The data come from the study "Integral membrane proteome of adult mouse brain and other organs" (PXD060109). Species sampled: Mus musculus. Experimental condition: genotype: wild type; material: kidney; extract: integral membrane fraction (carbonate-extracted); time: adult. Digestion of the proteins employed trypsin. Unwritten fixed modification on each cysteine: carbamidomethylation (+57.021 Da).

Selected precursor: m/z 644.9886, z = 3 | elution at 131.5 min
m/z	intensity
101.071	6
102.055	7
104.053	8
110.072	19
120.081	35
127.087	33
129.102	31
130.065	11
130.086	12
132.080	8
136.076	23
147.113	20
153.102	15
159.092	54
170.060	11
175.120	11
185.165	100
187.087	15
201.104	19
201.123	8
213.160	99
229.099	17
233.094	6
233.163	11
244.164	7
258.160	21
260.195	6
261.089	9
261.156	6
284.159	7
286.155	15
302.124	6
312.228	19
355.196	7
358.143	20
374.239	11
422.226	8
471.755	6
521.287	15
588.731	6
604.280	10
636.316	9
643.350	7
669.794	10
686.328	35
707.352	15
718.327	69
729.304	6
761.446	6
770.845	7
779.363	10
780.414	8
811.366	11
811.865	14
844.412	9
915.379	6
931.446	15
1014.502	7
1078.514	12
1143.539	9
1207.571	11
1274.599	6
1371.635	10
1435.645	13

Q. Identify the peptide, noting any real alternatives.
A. VLVWPMEFSHWM[Oxidation]NIK (confidence 0.99)

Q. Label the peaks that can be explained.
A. 102.055 [E immonium], 104.053 [M immonium], 110.072 [H immonium], 120.081 [F immonium], 129.102 [y1-H2O], 130.086 [y1-NH3], 147.113 [y1], 159.092 [W immonium], 185.165 [a2], 201.104 [internal PM-CO], 213.160 [b2], 229.099 [internal PM], 233.094 [internal ME-CO], 258.160 [internal VW-CO], 260.195 [y2], 261.089 [internal ME], 286.155 [internal VW], 312.228 [b3], 358.143 [internal PME], 374.239 [y3], 604.280 [y9^2], 686.328 [y11-CH4SO^2], 707.352 [y5], 718.327 [y11^2], 729.304 [internal PMEFSH], 779.363 [y12-CH4SO^2], 780.414 [y6-CH4SO], 811.366 [y12^2], 811.865 [y12^2 13C], 844.412 [y6], 931.446 [y7], 1078.514 [y8], 1274.599 [y10-CH4SO], 1435.645 [y11]

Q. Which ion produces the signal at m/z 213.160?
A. m/z 213.160 is assigned as b2, that is, the first 2 residues (VL), charge 1+.